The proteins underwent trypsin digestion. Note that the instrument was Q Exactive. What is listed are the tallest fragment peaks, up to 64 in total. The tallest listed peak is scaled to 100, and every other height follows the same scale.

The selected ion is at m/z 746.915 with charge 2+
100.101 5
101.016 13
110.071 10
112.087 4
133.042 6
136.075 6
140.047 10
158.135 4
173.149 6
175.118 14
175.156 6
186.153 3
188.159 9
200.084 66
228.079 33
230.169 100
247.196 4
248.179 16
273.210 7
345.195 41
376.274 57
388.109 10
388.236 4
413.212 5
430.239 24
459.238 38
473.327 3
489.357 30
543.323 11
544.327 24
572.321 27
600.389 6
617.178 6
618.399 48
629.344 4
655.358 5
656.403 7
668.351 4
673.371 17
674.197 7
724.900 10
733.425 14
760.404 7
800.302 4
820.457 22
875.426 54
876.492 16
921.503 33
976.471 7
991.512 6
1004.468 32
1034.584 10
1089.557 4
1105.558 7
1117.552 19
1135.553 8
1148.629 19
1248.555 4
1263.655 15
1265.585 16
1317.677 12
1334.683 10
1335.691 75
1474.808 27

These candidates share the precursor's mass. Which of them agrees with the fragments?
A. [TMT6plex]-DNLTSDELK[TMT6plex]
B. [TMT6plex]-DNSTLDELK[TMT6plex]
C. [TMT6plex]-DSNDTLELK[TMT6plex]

A
Tally of matched b and y ions: 16 for A, 12 for B and 8 for C.

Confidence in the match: 0.99
Peaks accounted for: 230.169 is cleaved tag, 345.195 is b1, 376.274 is y1, 459.238 is b2, 489.357 is y2, 544.327 is a3, 572.321 is b3, 600.389 is y3-H2O, 618.399 is y3, 655.358 is b4-H2O, 673.371 is b4, 733.425 is y4, 760.404 is b5, 820.457 is y5, 875.426 is b6, 921.503 is y6, 976.471 is a7, 1004.468 is b7, 1034.584 is y7, 1089.557 is a8, 1117.552 is b8, 1148.629 is y8